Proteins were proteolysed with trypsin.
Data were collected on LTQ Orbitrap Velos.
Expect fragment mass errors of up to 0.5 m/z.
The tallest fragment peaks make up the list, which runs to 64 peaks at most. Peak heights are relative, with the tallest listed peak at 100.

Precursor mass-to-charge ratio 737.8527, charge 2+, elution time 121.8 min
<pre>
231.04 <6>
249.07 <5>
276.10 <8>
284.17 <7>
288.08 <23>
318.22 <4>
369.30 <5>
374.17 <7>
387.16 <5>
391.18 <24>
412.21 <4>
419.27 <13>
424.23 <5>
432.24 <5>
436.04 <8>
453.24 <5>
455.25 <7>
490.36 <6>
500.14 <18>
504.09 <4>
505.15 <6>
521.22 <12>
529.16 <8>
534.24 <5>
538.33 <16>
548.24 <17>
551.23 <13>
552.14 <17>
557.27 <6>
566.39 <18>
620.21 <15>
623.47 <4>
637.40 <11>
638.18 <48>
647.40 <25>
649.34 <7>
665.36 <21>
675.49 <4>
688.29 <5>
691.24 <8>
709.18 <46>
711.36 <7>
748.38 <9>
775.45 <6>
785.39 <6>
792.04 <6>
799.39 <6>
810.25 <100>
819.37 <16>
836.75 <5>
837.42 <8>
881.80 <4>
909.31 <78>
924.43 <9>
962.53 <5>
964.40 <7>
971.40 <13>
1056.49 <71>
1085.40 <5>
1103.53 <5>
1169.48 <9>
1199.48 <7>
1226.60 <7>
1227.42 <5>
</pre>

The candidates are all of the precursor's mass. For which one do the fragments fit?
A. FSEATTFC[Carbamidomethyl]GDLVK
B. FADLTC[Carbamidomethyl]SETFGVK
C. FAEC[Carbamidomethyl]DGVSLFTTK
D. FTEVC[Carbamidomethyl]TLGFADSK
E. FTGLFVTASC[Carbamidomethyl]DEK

E, FTGLFVTASC[Carbamidomethyl]DEK.

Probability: 0.99
Peak labels:
ion	m/z
b2-H2O	231.04
b2	249.07
y2	276.10
b3-H2O	288.08
y3-NH3	374.17
y3	391.18
b4	419.27
y8++	455.25
y9++	529.16
y4-NH3	534.24
a5	538.33
b5-H2O	548.24
y4	551.23
b5	566.39
y5-H2O	620.21
y5	638.18
b6-H2O	647.40
b6	665.36
y6-H2O	691.24
y6	709.18
b7-H2O	748.38
y7	810.25
b8-H2O	819.37
b8	837.42
y8	909.31
b9	924.43
y9	1056.49
y10	1169.48
b11	1199.48
y11	1226.60
y11 iso1	1227.42